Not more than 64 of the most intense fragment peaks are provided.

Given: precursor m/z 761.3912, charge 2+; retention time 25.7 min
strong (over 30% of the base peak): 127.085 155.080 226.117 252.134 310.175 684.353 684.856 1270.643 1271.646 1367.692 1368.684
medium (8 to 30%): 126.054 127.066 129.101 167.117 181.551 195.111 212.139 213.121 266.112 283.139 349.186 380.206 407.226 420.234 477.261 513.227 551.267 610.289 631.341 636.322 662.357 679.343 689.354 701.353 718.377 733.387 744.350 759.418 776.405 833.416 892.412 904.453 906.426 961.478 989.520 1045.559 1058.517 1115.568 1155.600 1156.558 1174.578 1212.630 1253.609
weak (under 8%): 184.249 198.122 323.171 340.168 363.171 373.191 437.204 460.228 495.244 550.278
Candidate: GPPPQGGNKPQGPPPP [secure, 99%]
Calculated monoisotopic mass: 1520.7736 Da
Matched intensity: 66%
Backbone bonds with an ion: 9 of 15
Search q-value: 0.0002
Measured neutral mass: 1520.768 Da
Order taken from the database: G1-P2, G6-K9, P10-Q11
Ion assignments: {"y(2)": 213.121, "y(3)": 310.175, "y(4)": 407.226, "y(7)": 689.354, "y(11)": 1045.559, "y(13)": 1270.643, "y(14)": 1367.692, "y(14)^2": 684.353, "b(2)": 155.080, "b(3)": 252.134, "b(4)": 349.186, "b(9)": 833.416, "b(11)": 1058.517, "b(12)": 1115.568, "b(13)": 1212.630, "y(2)-H2O": 195.111, "y(12)-NH3": 1156.558, "y(13)-NH3": 1253.609, "a(2)": 127.085, "int(PQ-CO)": 198.122, "int(PQ)": 226.117, "int(PQG)": 283.139, "int(PPQ)": 323.171, "y(14)^2 13C": 684.856, "y(13) 13C": 1271.646, "y(14) 13C": 1368.684}

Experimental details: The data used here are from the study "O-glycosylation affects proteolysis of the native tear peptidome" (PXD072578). The sample originates from Homo sapiens. The peptides under study were measured in the absence of a protease digestion step. Fragmentation: HCD; instrument: Orbitrap Eclipse.